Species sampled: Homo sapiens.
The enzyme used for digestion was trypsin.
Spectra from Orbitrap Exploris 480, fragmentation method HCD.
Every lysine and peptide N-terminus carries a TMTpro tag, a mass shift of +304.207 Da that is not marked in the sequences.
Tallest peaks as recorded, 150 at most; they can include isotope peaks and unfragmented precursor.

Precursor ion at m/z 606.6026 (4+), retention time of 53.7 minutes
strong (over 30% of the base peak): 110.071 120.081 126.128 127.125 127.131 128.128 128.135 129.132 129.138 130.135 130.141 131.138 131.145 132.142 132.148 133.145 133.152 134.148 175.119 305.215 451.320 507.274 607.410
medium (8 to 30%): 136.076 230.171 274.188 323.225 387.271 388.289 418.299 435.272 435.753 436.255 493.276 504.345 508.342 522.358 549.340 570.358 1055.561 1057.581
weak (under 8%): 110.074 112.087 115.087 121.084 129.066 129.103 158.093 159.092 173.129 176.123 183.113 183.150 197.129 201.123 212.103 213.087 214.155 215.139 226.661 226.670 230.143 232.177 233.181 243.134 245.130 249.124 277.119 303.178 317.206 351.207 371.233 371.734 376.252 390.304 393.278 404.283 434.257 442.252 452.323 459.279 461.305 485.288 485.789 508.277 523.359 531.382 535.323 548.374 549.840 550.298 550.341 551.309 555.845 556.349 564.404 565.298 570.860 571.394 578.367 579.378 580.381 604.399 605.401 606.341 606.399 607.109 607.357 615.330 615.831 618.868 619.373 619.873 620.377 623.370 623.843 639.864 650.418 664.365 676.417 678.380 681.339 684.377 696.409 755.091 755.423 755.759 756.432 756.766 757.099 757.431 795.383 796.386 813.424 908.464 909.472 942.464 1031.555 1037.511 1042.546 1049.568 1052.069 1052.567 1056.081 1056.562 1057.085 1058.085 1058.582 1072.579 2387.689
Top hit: IMEKQLLEELERQR 0.99
Theoretical neutral mass: 2422.3863 Da
Intensity explained: 65%
Protein: Arginine and glutamate-rich protein 1 (ARGLU1, Q9NWB6)
Protein's organism: Homo sapiens
Observed mass: 2422.381 Da
Residues the ladder does not order: L7-E9, L10-E11
Labelled peaks:
ion	m/z
imm R-NH3	112.087
reporter ion	126.128
reporter ion	127.125
reporter ion	127.131
reporter ion	128.128
reporter ion	128.135
reporter ion	129.132
reporter ion	129.138
reporter ion	130.135
reporter ion	130.141
reporter ion	131.138
reporter ion	131.145
reporter ion	132.142
reporter ion	132.148
reporter ion	133.145
reporter ion	133.152
reporter ion	134.148
y(1)-NH3	158.093
y(1)	175.119
y(1) 13C	176.123
y(3)(2+)	230.143
y(2)	303.178
intact tag	305.215
y(5)(2+)	351.207
a(1)	390.304
b(1)	418.299
y(3)-NH3	442.252
y(3)	459.279
b(2)	549.340
b(2) 13C	550.341
b(4)(2+)	555.845
b(4)(2+) 13C	556.349
b(5)(2+)	619.873
b(5)(2+) 13C	620.377
b(6)(2+)	676.417
b(3)	678.380
y(5)-NH3	684.377
y(6)-NH3	813.424
y(7)-NH3	942.464
y(8)	1072.579